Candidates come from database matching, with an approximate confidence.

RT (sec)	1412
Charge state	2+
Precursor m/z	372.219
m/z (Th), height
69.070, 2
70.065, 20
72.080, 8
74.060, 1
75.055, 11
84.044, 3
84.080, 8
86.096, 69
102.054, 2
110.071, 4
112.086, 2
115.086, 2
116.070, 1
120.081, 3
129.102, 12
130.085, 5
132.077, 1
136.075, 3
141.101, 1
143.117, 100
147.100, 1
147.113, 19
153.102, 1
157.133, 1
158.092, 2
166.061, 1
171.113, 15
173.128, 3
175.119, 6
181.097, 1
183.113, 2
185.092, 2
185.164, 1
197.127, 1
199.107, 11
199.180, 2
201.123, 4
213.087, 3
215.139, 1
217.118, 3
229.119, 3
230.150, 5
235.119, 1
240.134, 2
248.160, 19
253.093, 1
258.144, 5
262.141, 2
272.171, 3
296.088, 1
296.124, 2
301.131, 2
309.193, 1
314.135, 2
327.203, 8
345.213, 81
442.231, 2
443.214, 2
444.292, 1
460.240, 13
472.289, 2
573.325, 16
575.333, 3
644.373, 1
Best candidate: LGLDPTK (low, 40%) or LGLDTPK (very low, 35%)
The order of two neighbouring residues is in doubt.
Precursor neutral mass: 742.423 Da
Peak assignments under the best match: a2 at 143.117, y3 at 345.213, immonium L/I at 86.096, immonium P at 70.065, y2 at 248.160, y1 at 147.113, y5 at 573.325, b2 at 171.113, y4 at 460.240, y1-H2O at 129.102, internal PT at 199.107, immonium K-NH3 at 84.080, y3-H2O at 327.203, y1-NH3 at 130.085, y2-H2O at 230.150, internal LD-CO at 201.123, internal LD at 229.119, internal DP at 213.087, internal DPT at 314.135, y4-NH3 at 443.214, y4-H2O at 442.231, internal DP-CO at 185.092, internal DPT-H2O at 296.124, internal PT-H2O at 181.097, immonium T at 74.060, b2-H2O at 153.102

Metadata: Sample organism: Toxoplasma gondii ME49. Conditions of this sample: strain: ME49; extract: in-gel tryptic digest. For digestion, trypsin was used. Mass spectrometer used: Orbitrap Eclipse.